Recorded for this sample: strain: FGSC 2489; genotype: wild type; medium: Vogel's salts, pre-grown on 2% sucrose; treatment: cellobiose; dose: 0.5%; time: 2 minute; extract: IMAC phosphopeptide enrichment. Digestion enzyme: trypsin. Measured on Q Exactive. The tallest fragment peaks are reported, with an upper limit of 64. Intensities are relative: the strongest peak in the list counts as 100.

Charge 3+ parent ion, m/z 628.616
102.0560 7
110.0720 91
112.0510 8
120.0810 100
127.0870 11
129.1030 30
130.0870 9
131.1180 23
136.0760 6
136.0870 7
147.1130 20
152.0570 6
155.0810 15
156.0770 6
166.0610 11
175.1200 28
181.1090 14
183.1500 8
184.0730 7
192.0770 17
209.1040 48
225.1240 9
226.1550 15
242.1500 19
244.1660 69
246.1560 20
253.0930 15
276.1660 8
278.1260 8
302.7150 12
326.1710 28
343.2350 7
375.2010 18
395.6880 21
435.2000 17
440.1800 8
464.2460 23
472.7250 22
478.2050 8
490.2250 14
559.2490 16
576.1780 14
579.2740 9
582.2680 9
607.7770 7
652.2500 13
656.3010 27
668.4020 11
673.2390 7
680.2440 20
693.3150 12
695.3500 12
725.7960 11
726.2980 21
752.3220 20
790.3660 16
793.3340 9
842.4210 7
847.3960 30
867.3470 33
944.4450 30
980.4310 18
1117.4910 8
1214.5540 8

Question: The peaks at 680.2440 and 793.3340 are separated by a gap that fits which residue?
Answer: Difference 113.0900, in line with leucine or isoleucine (L/I) (residue mass 113.0841).

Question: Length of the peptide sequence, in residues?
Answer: 16 amino acid residues.

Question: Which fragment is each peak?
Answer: 175.12 -> y1+ +R | 276.17 -> y2+ +T | 464.25 -> y4+ +TS | 579.27 -> y5+ +D | 693.32 -> y6+ +N | 790.37 -> y7+ +P | 395.69 -> y7++ | 847.40 -> y8+ +G | 944.45 -> y9+ +P | 472.73 -> y9++ | 253.09 -> b2+ +HD | 680.24 -> b5+ +S(ph)LF | 793.33 -> b6+ +L | 435.20 -> b4-H3PO4+ | 582.27 -> b5-H3PO4+ | 695.35 -> b6-H3PO4+ | 842.42 -> b7-H3PO4+ | 752.32 -> b13-H2O++ | 652.25 -> a5+ | 127.09 -> internal PG-CO | 155.08 -> internal PG | 110.07 -> H immonium | 120.08 -> F immonium

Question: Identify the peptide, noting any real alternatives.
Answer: HDS(ph)LFLFPGPNDTSTR [confident]

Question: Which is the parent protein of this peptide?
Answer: AMP binding domain-containing protein (NCU00239, U9W365), residues 160 to 175.

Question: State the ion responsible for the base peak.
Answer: Ion F immonium is the peak at m/z 120.0810: the immonium ion of phenylalanine.